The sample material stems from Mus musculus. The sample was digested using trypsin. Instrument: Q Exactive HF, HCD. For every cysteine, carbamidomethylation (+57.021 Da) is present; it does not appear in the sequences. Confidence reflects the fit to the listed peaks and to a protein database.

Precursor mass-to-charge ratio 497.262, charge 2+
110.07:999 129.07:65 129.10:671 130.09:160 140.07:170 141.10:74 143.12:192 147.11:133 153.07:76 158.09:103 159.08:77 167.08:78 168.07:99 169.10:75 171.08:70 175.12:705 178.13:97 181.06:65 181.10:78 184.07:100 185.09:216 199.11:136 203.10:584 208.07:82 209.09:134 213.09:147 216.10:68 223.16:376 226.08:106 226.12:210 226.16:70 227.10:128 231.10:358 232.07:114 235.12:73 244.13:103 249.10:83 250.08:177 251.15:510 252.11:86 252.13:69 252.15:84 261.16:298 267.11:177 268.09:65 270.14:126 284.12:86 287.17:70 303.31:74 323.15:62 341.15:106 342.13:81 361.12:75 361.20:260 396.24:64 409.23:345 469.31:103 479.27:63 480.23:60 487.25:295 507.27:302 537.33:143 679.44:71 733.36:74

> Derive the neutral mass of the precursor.
M = (m/z − 1.00728) × 2 = 992.509 Da.

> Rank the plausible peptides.
HLQQPENK
Confidence: firm, 98%

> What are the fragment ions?
immonium H = 110.07 | y1-H2O = 129.10 | y1-NH3 = 130.09 | y1 = 147.11 | a2 = 223.16 | y4²⁺ = 244.13 | b2 = 251.15 | y2 = 261.16 | internal PEN = 341.15 | b3-H2O = 361.20 | a4 = 479.27 | y4 = 487.25 | b4 = 507.27 | b6 = 733.36

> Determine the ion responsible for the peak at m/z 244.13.
m/z 244.13 = y4²⁺; the last 4 residues (PENK), charge 2+.

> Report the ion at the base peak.
It is immonium H at m/z 110.07: the immonium ion of histidine.